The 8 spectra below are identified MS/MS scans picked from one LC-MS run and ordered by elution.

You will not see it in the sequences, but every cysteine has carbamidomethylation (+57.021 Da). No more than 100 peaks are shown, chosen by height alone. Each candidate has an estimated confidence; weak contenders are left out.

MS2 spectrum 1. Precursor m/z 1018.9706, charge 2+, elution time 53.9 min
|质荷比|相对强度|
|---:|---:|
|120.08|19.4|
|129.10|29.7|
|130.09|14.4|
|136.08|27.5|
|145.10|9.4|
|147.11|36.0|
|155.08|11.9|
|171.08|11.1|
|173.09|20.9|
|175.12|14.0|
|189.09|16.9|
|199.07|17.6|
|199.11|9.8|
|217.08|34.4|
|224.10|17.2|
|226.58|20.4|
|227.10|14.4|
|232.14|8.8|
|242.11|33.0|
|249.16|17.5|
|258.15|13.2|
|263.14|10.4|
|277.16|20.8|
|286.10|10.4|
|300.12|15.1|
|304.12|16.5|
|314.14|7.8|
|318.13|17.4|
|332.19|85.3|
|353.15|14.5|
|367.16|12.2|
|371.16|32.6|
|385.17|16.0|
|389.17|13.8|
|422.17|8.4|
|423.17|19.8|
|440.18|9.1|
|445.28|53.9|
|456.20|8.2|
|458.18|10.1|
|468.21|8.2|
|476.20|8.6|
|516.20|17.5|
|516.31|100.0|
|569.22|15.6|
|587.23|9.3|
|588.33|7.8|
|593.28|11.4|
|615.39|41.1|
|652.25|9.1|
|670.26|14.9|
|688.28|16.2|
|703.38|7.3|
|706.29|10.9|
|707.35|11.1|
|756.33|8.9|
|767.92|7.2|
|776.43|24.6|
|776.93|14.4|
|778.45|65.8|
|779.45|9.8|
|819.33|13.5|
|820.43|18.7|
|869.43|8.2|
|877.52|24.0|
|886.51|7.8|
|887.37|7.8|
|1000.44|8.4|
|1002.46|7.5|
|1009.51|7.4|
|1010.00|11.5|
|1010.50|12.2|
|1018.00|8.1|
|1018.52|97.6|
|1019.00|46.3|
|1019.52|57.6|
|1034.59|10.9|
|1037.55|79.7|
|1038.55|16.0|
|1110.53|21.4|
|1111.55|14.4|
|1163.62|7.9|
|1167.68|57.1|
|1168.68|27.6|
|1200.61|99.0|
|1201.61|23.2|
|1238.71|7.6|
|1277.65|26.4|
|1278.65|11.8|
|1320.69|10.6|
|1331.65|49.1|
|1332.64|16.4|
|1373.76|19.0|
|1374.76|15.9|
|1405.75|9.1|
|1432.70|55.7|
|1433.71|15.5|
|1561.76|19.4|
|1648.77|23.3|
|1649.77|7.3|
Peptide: ATSESETMYCVYVAIGQK (very high, 99%)
Formula: C87H137N21O31S2; Theoretical neutral mass: 2035.9231 Da; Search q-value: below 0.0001
Fragment annotation:
516.31 → y5
1200.61 → y10
332.19 → y3
1037.55 → y9
778.45 → y7
1432.70 → y12
445.28 → y4
1331.65 → y11
615.39 → y6
147.11 → y1
217.08 → int(SE)
242.11 → b3-H2O
371.16 → b4-H2O
129.10 → y1-H2O
136.08 → imm. Y
877.52 → y8
1648.77 → y14
1201.61 → y10 13C
173.09 → b2
423.17 → int(YCV)
1561.76 → y13
199.07 → int(SE-H2O)
318.13 → int(TSE)
189.09 → int(TS)
304.12 → int(SES)
688.28 → b7-H2O
1038.55 → y9 13C
1433.71 → y12 13C
300.12 → int(TSE-H2O)
130.09 → y1-NH3
389.17 → b4
819.33 → b8-H2O
258.15 → y2-NH3
155.08 → b2-H2O
171.08 → int(TS-H2O)
706.29 → b7
263.14 → int(VY)
286.10 → int(SES-H2O)
779.45 → y7 13C
145.10 → a2
587.23 → b6-H2O
1649.77 → y14 13C

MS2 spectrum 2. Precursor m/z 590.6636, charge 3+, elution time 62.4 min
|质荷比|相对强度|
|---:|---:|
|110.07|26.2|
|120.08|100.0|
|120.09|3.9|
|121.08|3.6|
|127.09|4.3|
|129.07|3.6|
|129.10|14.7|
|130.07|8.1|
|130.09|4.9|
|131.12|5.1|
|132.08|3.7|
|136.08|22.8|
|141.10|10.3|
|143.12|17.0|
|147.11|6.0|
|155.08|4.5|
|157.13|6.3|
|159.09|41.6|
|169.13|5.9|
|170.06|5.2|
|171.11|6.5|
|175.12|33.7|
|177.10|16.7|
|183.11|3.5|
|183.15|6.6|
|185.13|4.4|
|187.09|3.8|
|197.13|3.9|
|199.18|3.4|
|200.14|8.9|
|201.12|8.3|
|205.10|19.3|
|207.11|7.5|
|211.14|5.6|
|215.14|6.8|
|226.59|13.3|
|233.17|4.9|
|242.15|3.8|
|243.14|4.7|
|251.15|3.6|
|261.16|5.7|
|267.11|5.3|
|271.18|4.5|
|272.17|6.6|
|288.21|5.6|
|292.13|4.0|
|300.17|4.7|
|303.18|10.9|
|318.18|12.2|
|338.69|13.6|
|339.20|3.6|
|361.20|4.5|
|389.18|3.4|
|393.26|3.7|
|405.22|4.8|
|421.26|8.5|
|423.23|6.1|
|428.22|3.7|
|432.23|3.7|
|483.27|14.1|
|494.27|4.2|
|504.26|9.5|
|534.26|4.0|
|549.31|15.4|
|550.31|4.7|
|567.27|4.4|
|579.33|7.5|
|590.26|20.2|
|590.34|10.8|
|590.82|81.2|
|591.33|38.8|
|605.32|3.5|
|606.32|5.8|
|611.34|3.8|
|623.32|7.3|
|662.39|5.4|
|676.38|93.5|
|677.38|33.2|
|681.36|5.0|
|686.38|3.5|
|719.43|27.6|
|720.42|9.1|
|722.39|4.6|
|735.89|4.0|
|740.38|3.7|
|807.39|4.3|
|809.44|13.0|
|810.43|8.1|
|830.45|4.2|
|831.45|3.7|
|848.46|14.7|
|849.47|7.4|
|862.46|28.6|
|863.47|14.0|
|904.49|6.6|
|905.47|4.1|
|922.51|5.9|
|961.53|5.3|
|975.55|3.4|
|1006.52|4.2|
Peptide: GLLHPYQLEGLNFLR (very high, 99%)
Formula: C83H128N22O21; Theoretical neutral mass: 1768.9624 Da; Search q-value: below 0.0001
Fragment annotation:
120.08 → imm. F
175.12 → y1
719.43 → y6
110.07 → imm. H
136.08 → imm. Y
143.12 → a2
549.31 → y4
848.46 → y7
809.44 → b7
720.42 → y6 13C
421.26 → b4
810.43 → b7 13C
849.47 → y7 13C
171.11 → b2
922.51 → b8
288.21 → y2
662.39 → y5
961.53 → y8
681.36 → b6
405.22 → b7++
271.18 → y2-NH3
830.45 → y7-H2O
905.47 → b8-NH3
534.26 → int(YQLE)
611.34 → b11++
831.45 → y7-H2O 13C
393.26 → a4
121.08 → imm. F 13C
389.18 → int(PYQ)

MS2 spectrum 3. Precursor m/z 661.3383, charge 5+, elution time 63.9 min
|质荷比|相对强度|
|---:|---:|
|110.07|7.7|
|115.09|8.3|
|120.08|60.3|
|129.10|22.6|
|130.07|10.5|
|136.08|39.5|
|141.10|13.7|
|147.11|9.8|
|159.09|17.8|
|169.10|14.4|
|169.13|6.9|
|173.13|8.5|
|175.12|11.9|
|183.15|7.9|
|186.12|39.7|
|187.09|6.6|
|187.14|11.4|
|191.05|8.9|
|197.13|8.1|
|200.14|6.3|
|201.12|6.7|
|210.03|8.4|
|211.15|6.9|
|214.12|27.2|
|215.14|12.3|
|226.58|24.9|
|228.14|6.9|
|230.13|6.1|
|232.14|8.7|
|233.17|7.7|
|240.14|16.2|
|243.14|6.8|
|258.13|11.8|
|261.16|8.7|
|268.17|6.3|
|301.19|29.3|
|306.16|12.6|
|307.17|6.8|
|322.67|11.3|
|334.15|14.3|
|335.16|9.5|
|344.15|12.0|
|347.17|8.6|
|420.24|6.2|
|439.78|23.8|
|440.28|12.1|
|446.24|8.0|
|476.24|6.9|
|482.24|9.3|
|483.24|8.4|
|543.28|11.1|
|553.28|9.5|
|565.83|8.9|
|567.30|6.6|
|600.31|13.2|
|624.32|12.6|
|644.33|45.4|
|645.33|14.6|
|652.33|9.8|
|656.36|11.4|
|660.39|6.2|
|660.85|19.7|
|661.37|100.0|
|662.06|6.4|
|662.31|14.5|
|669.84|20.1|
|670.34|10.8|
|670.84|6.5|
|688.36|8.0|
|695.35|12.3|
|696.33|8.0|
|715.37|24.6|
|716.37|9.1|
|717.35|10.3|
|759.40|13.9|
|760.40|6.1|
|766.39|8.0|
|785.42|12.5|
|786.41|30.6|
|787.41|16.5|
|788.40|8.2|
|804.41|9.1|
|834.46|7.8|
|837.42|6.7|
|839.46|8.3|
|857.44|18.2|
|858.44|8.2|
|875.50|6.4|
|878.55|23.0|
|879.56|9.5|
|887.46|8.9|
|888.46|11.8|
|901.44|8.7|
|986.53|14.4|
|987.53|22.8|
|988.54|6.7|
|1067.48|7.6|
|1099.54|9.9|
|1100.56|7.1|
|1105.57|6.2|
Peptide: NVTDLIMNVGAGGGGGAPVAAAAPAAGGGAAAAPAAEEK (high, 90%)
Formula: C139H228N42O49S; Theoretical neutral mass: 3301.6361 Da; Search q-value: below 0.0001; Taxon: Arabidopsis thaliana
Fragment annotation:
644.33 → y6
186.12 → a2
786.41 → y8
214.12 → b2
715.37 → y7
129.10 → y1-H2O
669.84 → y16++
857.44 → y9
787.41 → y8 13C
240.14 → int(AAP)
645.33 → y6 13C
656.36 → b6
322.67 → y6++
543.28 → b5
670.34 → y16++ 13C
1099.54 → y13
147.11 → y1
716.37 → y7 13C
901.44 → b8
858.44 → y9 13C
228.14 → int(VGA)
476.24 → y4
670.84 → y16++ 13C2
268.17 → int(APV)

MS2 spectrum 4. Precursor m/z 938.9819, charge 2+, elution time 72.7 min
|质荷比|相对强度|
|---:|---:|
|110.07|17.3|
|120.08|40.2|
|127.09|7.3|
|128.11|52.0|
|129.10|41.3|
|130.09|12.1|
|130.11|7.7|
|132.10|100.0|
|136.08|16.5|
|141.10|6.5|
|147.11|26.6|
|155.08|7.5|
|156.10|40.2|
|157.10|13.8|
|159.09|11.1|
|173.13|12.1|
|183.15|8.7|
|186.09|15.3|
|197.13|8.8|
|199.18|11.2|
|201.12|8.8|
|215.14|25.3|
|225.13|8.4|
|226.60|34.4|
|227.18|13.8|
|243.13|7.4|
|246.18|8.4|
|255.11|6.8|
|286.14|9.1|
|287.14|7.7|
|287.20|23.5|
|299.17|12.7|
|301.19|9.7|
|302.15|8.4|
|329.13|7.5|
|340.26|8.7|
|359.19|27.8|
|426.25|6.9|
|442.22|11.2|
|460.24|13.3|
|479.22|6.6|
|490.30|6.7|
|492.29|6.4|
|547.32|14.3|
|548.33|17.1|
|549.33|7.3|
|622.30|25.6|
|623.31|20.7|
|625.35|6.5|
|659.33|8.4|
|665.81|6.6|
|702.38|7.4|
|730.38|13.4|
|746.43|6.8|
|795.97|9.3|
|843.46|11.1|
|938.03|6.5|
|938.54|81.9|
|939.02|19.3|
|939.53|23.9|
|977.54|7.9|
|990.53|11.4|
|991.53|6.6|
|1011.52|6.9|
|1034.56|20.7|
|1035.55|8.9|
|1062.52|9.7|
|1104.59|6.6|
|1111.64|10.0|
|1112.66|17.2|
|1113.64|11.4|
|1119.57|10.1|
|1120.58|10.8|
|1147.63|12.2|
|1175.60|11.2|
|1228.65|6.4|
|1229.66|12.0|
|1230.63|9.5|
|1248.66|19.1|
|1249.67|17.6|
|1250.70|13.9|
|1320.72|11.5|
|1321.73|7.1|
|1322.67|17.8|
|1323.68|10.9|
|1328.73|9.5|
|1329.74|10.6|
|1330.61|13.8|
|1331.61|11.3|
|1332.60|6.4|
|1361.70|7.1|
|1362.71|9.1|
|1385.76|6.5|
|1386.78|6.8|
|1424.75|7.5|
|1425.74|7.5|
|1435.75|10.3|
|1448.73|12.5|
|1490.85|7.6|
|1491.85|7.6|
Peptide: APCIIFIDEIDAVGSTR (high, 90%)
Formula: C82H133N21O27S; Theoretical neutral mass: 1875.9400 Da; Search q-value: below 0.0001
Fragment annotation:
120.08 → imm. F
1322.67 → y12
1175.60 → y11
442.22 → b4
1323.68 → y12 13C
1435.75 → y13
1062.52 → y10
329.13 → b3
702.38 → b6
141.10 → a2

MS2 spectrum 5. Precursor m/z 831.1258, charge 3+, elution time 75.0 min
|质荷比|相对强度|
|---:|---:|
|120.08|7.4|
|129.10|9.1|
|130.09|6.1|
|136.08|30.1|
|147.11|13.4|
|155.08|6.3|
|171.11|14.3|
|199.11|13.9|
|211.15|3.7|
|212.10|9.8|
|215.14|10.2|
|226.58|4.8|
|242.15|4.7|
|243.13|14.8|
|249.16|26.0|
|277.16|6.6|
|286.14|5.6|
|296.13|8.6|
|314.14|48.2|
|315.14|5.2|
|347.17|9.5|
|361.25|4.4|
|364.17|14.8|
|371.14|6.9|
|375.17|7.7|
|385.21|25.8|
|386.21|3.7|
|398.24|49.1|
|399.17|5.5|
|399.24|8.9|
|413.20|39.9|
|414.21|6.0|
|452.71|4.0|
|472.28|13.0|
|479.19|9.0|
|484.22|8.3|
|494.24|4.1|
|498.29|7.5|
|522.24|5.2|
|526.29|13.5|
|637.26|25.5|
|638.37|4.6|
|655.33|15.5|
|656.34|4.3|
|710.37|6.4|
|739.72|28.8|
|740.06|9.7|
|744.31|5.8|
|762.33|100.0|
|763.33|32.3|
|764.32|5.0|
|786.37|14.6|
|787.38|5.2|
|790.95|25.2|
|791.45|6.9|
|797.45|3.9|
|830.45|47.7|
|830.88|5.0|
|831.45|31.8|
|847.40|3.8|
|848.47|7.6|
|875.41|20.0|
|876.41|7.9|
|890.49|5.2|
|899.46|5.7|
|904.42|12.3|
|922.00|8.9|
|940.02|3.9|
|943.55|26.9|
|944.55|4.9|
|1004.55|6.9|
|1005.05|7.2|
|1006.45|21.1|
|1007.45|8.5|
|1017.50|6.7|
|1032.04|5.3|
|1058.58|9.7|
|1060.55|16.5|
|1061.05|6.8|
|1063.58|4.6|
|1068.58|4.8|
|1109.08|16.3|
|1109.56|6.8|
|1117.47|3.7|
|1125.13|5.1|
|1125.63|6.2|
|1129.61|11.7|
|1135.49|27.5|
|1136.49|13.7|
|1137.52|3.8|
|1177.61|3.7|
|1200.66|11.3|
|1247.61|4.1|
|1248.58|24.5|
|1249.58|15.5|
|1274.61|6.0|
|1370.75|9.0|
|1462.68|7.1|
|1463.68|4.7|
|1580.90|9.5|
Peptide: LELQEVVDFLKNPDKYTALGAK (high, 90%)
Formula: C114H183N27O35; Theoretical neutral mass: 2490.3370 Da; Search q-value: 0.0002
Fragment annotation:
136.08 → imm. Y
1109.08 → b19++
243.13 → b2
147.11 → y1
215.14 → a2
129.10 → y1-H2O
120.08 → imm. F
1005.05 → y18++ 13C
1004.55 → y18++
1125.63 → y20++ 13C
130.09 → y1-NH3
890.49 → y16++
1125.13 → y20++
1068.58 → y19++
1063.58 → y10
940.02 → y17++
1177.61 → y11
Looks chimeric with: IYPGGYFDPLGLAADPEKLDTLK (3+, m/z 831.77): b2 277.16, y3 361.25, y8 943.55, y9 1058.58, y10 1129.61, y11 1200.66, y13 1370.75, y15 1580.90

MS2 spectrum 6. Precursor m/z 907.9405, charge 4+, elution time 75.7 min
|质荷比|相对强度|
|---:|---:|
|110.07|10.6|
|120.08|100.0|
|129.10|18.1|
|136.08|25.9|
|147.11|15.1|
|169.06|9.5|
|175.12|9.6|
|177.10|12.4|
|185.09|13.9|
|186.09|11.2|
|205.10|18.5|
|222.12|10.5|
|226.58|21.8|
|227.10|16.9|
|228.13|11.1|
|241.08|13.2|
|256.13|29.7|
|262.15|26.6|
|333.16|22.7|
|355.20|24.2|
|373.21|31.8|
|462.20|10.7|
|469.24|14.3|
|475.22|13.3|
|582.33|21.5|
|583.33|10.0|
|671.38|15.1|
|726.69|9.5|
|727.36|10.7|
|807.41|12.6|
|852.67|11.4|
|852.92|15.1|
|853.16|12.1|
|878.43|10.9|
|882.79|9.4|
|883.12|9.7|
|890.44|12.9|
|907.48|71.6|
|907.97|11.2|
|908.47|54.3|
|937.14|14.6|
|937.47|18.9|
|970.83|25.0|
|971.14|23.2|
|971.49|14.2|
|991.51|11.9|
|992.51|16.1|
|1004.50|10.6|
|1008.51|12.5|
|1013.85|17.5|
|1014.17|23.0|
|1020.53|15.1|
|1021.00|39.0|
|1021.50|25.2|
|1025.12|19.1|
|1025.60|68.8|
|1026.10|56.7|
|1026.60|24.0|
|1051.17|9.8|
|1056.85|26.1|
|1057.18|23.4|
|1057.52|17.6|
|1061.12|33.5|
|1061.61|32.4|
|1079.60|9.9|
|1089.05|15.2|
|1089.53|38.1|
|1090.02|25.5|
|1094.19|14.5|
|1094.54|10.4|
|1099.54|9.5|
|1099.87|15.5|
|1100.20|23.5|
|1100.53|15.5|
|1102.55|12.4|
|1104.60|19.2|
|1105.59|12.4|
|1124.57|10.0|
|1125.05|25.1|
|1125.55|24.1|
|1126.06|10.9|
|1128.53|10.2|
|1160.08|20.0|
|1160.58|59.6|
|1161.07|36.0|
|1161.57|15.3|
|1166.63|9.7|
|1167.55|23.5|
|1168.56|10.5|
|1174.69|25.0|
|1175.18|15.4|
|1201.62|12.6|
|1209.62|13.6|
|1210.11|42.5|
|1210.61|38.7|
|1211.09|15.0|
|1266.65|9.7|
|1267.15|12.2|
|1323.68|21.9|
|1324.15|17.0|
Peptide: FGQEEETYNIVAAHGYFGRLIFQYASFNNSR (high, 90%)
Formula: C166H234N44O49; Theoretical neutral mass: 3627.7171 Da; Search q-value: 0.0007; Taxon: Arabidopsis thaliana
Fragment annotation:
120.08 → imm. F
262.15 → y2
136.08 → imm. Y
1100.20 → y28+++ 13C2
333.16 → b3
1160.08 → y20++
205.10 → b2
1099.87 → y28+++ 13C
1100.53 → y28+++ 13C3
1089.05 → y18++
1020.53 → y17++
1209.62 → y21++
177.10 → a2
462.20 → b4
110.07 → imm. H
1124.57 → y19++
175.12 → y1
1099.54 → y28+++

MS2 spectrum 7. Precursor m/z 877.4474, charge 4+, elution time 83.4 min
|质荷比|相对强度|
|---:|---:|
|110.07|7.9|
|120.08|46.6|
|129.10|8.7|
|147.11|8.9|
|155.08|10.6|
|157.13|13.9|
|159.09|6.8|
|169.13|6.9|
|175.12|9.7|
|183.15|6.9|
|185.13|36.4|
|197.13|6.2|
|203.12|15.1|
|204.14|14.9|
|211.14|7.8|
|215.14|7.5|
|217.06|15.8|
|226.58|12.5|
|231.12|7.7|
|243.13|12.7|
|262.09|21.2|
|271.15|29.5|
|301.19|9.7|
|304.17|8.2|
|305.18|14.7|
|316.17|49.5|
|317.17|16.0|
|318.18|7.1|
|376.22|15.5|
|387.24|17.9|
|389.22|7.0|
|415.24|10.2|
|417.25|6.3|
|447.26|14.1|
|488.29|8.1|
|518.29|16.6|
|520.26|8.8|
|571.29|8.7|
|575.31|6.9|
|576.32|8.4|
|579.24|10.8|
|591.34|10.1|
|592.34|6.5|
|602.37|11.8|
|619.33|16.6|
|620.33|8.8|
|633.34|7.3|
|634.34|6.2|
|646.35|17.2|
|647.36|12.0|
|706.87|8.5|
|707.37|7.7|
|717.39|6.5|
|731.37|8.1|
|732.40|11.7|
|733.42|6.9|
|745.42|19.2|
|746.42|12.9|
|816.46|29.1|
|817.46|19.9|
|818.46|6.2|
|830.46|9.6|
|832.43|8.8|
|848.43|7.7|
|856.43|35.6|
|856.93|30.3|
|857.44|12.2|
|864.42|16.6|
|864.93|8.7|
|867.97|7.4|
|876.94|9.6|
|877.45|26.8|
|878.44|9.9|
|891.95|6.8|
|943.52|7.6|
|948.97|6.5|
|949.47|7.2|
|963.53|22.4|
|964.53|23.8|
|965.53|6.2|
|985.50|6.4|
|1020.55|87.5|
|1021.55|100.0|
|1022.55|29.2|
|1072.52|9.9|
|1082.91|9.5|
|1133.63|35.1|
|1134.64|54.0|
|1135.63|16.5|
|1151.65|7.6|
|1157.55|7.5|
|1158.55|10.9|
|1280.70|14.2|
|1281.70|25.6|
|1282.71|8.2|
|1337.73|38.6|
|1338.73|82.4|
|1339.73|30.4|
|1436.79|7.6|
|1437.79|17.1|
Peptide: M(+15.99)NPLVSLLHLYDVVNAPGVTADVSHMDTGAVVR (very high, 99%)
Formula: C153H248N42O48S2; Theoretical neutral mass: 3505.7698 Da; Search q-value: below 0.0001
Fragment annotation:
1021.55 → b9
1134.64 → b10
856.43 → y17++
856.93 → y17++ 13C
1022.55 → b9 13C
877.45 → precursor++++
262.09 → b2
857.44 → y17++ 13C2
602.37 → y6
1072.52 → y10
175.12 → y1
571.29 → b5
706.87 → b12++
110.07 → imm. H
848.43 → y8
707.37 → b12++ 13C
949.47 → y19++ 13C
891.95 → y18++
717.39 → y7
948.97 → y19++
985.50 → y9
Looks chimeric with: LAMVGFLGFAVQAAATGK (2+, m/z 876.48): y1 147.11, b2 185.13, y2 204.14, y3 305.18, b3 316.17, y4 376.22, b4 415.24, y5 447.26, y6 518.29, b6 619.33, y7 646.35, y8 745.42, y9 816.46, y10 963.53, y11 1020.55, y12 1133.63, y13 1280.70, y14 1337.73, y15 1436.79

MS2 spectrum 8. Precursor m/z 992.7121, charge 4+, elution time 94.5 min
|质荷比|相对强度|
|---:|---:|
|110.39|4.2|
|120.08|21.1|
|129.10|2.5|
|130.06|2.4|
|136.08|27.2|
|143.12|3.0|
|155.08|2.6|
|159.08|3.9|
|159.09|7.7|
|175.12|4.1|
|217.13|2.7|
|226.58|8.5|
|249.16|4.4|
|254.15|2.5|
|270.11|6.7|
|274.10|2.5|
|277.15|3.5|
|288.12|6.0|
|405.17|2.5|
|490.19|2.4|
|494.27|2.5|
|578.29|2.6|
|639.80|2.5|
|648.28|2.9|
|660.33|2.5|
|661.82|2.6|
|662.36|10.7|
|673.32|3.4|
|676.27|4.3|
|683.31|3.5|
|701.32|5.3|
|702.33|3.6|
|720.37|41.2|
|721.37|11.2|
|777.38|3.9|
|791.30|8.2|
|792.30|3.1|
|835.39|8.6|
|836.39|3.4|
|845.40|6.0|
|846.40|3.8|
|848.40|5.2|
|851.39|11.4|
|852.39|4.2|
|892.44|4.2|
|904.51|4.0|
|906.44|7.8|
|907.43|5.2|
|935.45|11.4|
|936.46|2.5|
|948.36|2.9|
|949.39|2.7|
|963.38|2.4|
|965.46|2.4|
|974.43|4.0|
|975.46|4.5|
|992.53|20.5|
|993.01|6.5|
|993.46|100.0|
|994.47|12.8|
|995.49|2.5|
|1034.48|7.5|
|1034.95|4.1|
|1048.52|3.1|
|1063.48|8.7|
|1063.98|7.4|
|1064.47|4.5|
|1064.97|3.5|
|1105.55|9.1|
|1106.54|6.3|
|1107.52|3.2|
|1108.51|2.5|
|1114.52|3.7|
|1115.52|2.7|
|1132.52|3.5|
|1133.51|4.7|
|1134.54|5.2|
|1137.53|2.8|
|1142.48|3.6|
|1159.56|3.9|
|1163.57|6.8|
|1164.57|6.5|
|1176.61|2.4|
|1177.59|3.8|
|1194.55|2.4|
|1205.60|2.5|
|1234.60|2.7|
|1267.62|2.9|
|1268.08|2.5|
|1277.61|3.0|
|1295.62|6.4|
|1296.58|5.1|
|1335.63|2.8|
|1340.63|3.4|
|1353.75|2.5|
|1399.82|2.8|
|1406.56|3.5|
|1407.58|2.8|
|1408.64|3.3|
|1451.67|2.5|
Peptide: YLGPFSGEPPSYLTGEFPGDYGWDTAGLSADPETFAR (high, 90%)
Formula: C183H251N41O59; Theoretical neutral mass: 3966.7901 Da; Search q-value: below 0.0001
Fragment annotation:
720.37 → y6
136.08 → imm. Y
120.08 → imm. F
851.39 → b8
721.37 → y6 13C
1063.48 → y20++
835.39 → y7
906.44 → y8
159.09 → imm. W
1063.98 → y20++ 13C
1163.57 → y11
270.11 → int(PGD)
1164.57 → y11 13C
1295.62 → b12
288.12 → int(TGE)
975.46 → y9-H2O
249.16 → a2
676.27 → int(PGDYGW)
852.39 → b8 13C
175.12 → y1
159.08 → int(TG)
1114.52 → b11-H2O
1132.52 → b11
277.15 → b2
836.39 → y7 13C
1277.61 → b12-H2O
1335.63 → y13
1115.52 → b11-H2O 13C
1234.60 → y12
155.08 → int(GP)
578.29 → b5
494.27 → y4
274.10 → int(SGE)

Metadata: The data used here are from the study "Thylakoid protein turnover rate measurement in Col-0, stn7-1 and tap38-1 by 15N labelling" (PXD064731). The origin of the sample is Arabidopsis thaliana. Recorded for this sample: strain: Col-0; genotype: wild type; treatment: 15N metabolic labelling. The enzyme used for digestion was trypsin. The instrument in this experiment was Orbitrap Exploris 240; ions were fragmented by HCD.